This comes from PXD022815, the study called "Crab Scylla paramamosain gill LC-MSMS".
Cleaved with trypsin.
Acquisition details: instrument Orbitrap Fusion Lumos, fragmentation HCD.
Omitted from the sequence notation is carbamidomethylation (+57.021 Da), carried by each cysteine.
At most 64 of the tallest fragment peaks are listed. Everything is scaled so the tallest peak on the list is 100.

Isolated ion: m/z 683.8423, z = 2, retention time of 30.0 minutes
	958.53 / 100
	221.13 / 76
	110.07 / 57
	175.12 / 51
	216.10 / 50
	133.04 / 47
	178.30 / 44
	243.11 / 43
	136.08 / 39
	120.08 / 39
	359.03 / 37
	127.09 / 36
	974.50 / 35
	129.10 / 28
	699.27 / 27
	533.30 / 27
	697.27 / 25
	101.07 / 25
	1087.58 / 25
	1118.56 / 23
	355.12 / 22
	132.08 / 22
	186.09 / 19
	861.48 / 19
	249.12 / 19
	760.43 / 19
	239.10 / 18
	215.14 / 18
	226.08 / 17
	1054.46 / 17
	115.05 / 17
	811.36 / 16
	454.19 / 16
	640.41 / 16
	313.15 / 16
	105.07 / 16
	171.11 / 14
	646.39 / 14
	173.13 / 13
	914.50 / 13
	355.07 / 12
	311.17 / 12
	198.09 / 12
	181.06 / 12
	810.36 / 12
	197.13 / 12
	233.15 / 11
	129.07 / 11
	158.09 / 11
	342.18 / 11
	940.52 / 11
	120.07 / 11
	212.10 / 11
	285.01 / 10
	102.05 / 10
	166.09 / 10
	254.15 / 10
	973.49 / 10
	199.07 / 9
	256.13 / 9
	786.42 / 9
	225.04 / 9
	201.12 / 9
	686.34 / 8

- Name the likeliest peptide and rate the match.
  1) TFCPTNLGTTVR (prob. 0.99)

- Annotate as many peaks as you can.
  120.08 → immonium F
133.04 → immonium C(cam)
158.09 → y1-NH3
175.12 → y1
221.13 → a2
249.12 → b2
313.15 → int. PTN
533.30 → y5
646.39 → y6
760.43 → y7
861.48 → y8
940.52 → y9-H2O
958.53 → y9
1118.56 → y10

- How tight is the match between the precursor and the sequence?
  Compared with the calculated m/z (683.8428), the error amounts to -0.8 ppm.

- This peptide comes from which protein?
  Arginine kinase Scy p 2.0101 (H6VGI3), residues 269 to 280 (other genes whose proteins hold it: 4).